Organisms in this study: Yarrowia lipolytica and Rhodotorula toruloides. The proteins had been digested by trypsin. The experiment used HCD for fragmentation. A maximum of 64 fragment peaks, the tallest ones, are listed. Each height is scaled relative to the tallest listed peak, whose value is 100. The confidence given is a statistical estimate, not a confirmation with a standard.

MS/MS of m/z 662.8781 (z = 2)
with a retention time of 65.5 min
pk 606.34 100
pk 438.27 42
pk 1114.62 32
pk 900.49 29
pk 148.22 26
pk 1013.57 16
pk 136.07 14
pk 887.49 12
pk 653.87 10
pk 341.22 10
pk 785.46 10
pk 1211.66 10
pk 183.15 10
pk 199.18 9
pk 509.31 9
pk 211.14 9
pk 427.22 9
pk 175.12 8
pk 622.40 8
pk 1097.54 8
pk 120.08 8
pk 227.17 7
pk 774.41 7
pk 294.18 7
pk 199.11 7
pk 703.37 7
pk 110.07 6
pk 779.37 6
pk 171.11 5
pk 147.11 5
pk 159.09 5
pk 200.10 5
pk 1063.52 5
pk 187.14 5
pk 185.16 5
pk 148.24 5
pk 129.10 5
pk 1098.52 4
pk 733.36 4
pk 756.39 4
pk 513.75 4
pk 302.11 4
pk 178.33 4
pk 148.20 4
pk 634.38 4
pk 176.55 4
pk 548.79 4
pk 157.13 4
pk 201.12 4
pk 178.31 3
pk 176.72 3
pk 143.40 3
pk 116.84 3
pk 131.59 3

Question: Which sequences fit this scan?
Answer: {"IPTIDYLAPPPK": "very strong, 99%"}

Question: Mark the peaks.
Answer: 147.11 [y1], 341.22 [y3], 438.27 [y4], 509.31 [y5], 622.40 [y6], 785.46 [y7], 900.49 [y8], 1013.57 [y9], 1114.62 [y10], 1211.66 [y11], 606.34 [y11++], 211.14 [b2], 703.37 [b6], 887.49 [b8], 129.10 [y1-H2O], 294.18 [b3-H2O], 183.15 [a2], 653.87 [parent-H2O++], 171.11 [PT-CO internal], 199.11 [PT internal], 427.22 [PTID internal], 136.07 [Y immonium]